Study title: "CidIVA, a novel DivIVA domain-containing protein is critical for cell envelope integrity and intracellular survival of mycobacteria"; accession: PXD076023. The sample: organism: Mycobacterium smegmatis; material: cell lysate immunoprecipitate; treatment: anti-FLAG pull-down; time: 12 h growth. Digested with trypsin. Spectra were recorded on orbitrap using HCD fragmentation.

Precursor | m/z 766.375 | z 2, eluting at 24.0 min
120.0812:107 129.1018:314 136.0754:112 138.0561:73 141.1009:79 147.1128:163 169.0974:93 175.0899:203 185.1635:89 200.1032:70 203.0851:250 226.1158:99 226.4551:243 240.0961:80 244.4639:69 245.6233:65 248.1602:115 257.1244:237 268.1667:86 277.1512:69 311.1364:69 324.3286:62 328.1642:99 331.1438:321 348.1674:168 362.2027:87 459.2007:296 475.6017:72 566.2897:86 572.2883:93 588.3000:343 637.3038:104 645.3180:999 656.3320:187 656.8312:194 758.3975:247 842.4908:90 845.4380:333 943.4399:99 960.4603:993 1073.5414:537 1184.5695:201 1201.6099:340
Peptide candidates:
- MAQQIDSLGPENTK	99%
Modifications: none | Chemical formula: C63H106N18O24S | Calculated monoisotopic mass: 1530.7348 Da | Share of listed intensity explained: 79% | Cleavages seen: 11 of 13 | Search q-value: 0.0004 | Neutral mass: 1530.735 Da
Interpreted peaks:
645.32 → y6
960.46 → y9
1073.54 → y10
588.30 → y5
1201.61 → y11
845.44 → y8
331.14 → b3
129.10 → y1-H2O
459.20 → b4
203.09 → b2
758.40 → y7
257.12 → int(QQ)
175.09 → a2
1184.57 → y11-NH3
656.83 → y12-NH3²⁺
656.33 → y12-H2O²⁺
147.11 → y1
248.16 → y2
328.16 → int(AQQ)
943.44 → y9-NH3
572.29 → b5
362.20 → y3
268.17 → int(LGP)
200.10 → int(AQ)